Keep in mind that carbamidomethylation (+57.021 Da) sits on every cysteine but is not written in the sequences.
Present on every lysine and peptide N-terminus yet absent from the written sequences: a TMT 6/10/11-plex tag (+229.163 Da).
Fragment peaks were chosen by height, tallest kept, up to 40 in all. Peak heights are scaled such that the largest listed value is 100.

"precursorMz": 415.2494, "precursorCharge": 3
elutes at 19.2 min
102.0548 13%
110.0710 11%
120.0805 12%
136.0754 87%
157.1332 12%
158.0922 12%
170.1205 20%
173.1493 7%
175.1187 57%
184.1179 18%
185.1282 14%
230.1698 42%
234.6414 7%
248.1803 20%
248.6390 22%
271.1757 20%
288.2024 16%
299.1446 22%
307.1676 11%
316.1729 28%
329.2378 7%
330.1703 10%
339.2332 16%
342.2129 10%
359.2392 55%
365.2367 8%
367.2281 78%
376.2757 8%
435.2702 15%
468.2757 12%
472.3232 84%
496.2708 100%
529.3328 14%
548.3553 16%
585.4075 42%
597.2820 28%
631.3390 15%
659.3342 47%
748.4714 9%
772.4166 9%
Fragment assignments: 175.1187 y_1 | 288.2024 y_2 | 359.2392 y_3 | 472.3232 y_4 | 585.4075 y_5 | 748.4714 y_6 | 367.2281 b_1 | 184.1179 b_1^2+ | 496.2708 b_2 | 248.6390 b_2^2+ | 659.3342 b_3 | 330.1703 b_3^2+ | 772.4166 b_4 | 158.0922 y_1-NH3 | 271.1757 y_2-NH3 | 342.2129 y_3-NH3 | 339.2332 a_1 | 468.2757 a_2 | 631.3390 a_3 | 157.1332 int. LA-CO | 185.1282 int. LA | 102.0548 E immonium | 110.0710 H immonium | 136.0754 Y immonium | 230.1698 intact tag
Peptide: HEYLLAIR
Chance of being right: 99%
Other possibilities: nothing close
Modifications: only the fixed ones
Calculated mass: 1242.7287 Da
Mass error: -1.9 ppm
Explained intensity: 78%
Backbone bonds with an ion: 7 of 7
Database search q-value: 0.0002
Protein's organism: Chaetomium thermophilum

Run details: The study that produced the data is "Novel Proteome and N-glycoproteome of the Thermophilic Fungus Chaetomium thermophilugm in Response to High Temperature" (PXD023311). Organism(s): Thermochaetoides thermophila. Experimental condition: strain: CGMCC 3.17990; material: mycelium; medium: CCM medium; time: 3 days growth; temperature: 30, 50 and 55 °C mixed in one TMT set; fraction: 15. The proteins underwent trypsin digestion. For these measurements the instrument was Q Exactive Plus and fragmentation was done by HCD.